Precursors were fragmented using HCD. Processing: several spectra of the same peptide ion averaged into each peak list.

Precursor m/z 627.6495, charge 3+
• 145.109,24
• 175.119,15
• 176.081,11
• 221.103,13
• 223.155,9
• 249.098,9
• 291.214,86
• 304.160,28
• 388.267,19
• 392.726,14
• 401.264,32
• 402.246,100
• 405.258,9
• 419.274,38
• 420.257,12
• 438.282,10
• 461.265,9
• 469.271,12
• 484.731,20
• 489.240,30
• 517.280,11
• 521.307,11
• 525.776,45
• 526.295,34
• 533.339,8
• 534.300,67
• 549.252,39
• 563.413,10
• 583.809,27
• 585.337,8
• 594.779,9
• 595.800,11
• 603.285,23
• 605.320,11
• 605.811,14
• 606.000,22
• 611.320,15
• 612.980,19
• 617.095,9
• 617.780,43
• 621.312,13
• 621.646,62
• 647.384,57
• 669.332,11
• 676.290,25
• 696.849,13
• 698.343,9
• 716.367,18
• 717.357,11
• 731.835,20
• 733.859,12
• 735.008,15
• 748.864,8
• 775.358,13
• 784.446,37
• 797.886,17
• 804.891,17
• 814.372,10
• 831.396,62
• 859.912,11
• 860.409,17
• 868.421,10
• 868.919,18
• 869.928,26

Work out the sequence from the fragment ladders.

The 3+ precursor ion, m/z 627.6495, has neutral mass 1879.927 Da.

y series from the C-terminal end, starting value H2O + H+ (19.018):
y1 291.214: +272.196 = K(+144.10)
y2 419.274: +128.060 = Q
y3 534.300: +115.026 = D
y4 647.384: +113.084 = L/I
y5 784.446: +137.062 = H
MH+ minus the last y ion: 1096.49 = a gap, not read here

b series | from N-terminus | start H+ (1.007):
b 489.240: +488.233 = a gap, not read here
b 603.285: +114.045 = N
b 716.367: +113.082 = L/I
b 831.396: +115.029 = D

b 831.396 plus y 784.446 differs from the neutral mass plus two protons by 266.10 = a gap that fits E + H (order open)

Result: [488.233 Da]NLD[266.10 Da]HLDQK[iTRAQ4plex], incomplete where a mass is shown. L stands for leucine or isoleucine, which have the same mass.

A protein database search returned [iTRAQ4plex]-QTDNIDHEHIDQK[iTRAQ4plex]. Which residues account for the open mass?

[iTRAQ4plex]-QTD accounts for the 488.233 gap (calc. 488.235).
HE accounts for the 266.10 gap (calc. 266.102).
Peptide mass: 1879.927 Da (calculated).

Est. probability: 0.99
Peaks accounted for:
y2-NH3: 402.246
y1: 291.214
y3: 534.300
p-H2O+++: 621.646
b6: 831.396
y4: 647.384
y7++: 525.776
b9++: 617.780
b8++: 549.252
y2: 419.274
y5: 784.446
y2-H2O: 401.264
b3: 489.240
intact tag: 145.109
b4: 603.285
b11++: 731.835
b7++: 484.731
b5: 716.367
y12++: 804.891
y5++: 392.726
y10++: 696.849
y3-NH3: 517.280
b6-NH3: 814.372